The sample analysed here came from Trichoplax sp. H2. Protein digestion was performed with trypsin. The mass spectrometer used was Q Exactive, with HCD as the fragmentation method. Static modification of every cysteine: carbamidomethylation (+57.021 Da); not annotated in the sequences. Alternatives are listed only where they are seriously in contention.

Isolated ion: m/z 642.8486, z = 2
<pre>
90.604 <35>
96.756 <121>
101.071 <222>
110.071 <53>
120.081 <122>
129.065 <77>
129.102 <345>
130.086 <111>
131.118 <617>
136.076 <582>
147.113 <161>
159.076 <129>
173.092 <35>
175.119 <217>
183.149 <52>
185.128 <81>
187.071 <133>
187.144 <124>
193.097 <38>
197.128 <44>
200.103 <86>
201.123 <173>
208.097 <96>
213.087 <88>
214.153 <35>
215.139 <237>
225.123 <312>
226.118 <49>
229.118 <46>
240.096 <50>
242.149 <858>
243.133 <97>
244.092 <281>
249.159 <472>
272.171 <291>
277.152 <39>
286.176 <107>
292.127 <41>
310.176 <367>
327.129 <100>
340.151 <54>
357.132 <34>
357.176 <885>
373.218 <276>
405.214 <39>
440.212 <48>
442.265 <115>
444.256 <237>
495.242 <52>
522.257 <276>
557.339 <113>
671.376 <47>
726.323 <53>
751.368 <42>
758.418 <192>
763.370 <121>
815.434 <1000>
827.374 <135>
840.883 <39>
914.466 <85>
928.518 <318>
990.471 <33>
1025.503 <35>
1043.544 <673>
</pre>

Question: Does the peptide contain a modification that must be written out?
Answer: No, none to report.

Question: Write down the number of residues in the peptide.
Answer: 12 residues in total.

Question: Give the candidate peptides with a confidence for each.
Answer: LQDIGSNIATPR (prob. 99%)

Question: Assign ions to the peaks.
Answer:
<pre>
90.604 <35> ?
96.756 <121> ?
101.071 <222> imm. Q
110.071 <53> ?
120.081 <122> ?
129.065 <77> ?
129.102 <345> ?
130.086 <111> ?
131.118 <617> ?
136.076 <582> ?
147.113 <161> ?
159.076 <129> ?
173.092 <35> AT internal
175.119 <217> y1
183.149 <52> ?
185.128 <81> IA internal
187.071 <133> ?
187.144 <124> ?
193.097 <38> ?
197.128 <44> ?
200.103 <86> ?
201.123 <173> DI-CO internal
208.097 <96> ?
213.087 <88> ?
214.153 <35> a2
215.139 <237> ?
225.123 <312> b2-NH3
226.118 <49> ?
229.118 <46> DI internal
240.096 <50> ?
242.149 <858> b2
243.133 <97> ?
244.092 <281> QD internal
249.159 <472> ?
272.171 <291> y2
277.152 <39> ?
286.176 <107> IAT internal
292.127 <41> ?
310.176 <367> ?
327.129 <100> ?
340.151 <54> b3-NH3
357.132 <34> ?
357.176 <885> b3
373.218 <276> y3
405.214 <39> ?
440.212 <48> ?
442.265 <115> ?
444.256 <237> y4
495.242 <52> ?
522.257 <276> ?
557.339 <113> y5
671.376 <47> y6
726.323 <53> ?
751.368 <42> ?
758.418 <192> y7
763.370 <121> ?
815.434 <1000> y8
827.374 <135> ?
840.883 <39> ?
914.466 <85> ?
928.518 <318> y9
990.471 <33> ?
1025.503 <35> ?
1043.544 <673> y10
</pre>

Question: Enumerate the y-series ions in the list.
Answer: y1, y2, y3, y4, y5, y6, y7, y8, y9 and y10.

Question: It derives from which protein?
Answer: Corrinoid adenosyltransferase MMAB (TRIADDRAFT_32318, B3SAN8, Trichoplax adhaerens), residues 66 to 77.

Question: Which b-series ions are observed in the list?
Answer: b2 and b3.

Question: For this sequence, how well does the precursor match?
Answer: The calculated value is m/z 642.8490, and the resulting error is -0.6 ppm.